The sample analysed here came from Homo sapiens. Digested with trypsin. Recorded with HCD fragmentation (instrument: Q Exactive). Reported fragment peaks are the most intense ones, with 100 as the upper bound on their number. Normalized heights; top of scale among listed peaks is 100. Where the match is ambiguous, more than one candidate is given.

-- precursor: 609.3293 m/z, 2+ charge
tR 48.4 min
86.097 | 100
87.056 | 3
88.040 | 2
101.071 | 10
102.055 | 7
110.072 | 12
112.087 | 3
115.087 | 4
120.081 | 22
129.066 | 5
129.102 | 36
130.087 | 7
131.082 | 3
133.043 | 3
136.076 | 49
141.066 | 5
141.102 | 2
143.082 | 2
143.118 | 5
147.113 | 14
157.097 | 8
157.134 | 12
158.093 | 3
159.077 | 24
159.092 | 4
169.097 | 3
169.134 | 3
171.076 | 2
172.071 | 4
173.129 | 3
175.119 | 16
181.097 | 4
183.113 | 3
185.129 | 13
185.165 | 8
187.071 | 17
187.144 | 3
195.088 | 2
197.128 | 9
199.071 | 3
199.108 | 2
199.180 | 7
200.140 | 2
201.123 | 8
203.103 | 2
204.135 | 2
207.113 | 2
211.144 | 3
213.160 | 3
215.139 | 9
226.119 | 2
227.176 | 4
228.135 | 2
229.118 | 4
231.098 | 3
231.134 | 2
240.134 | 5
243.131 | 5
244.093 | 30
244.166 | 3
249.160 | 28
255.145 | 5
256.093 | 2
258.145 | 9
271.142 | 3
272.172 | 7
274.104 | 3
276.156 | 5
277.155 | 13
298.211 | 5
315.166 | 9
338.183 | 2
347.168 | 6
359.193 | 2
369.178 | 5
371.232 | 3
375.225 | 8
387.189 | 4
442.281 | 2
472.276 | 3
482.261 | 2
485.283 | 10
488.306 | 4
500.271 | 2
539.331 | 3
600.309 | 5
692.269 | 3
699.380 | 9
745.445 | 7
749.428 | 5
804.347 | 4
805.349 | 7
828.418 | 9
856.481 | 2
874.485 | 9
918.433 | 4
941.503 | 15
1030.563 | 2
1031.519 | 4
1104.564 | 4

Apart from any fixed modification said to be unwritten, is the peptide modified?
No modification to report.

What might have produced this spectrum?
IYLEVDNVPR - firm

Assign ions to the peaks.
86.10 immonium L/I | 87.06 immonium N | 88.04 immonium D | 102.06 immonium E | 112.09 immonium R-NH3 | 136.08 immonium Y | 158.09 y1-NH3 | 175.12 y1 | 249.16 a2 | 255.15 y2-NH3 | 272.17 y2 | 277.16 b2 | 485.28 y4 | 600.31 y5 | 699.38 y6 | 828.42 y7 | 941.50 y8 | 1104.56 y9

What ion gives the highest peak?
m/z 86.097 is immonium L/I: the immonium ion of leucine or isoleucine.

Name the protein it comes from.
Diacylglycerol kinase alpha (DGKA, P23743), residues 59 to 68.

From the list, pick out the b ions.
b2.

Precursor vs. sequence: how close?
Referenced to the computed m/z of 609.3299, the error is -0.9 ppm.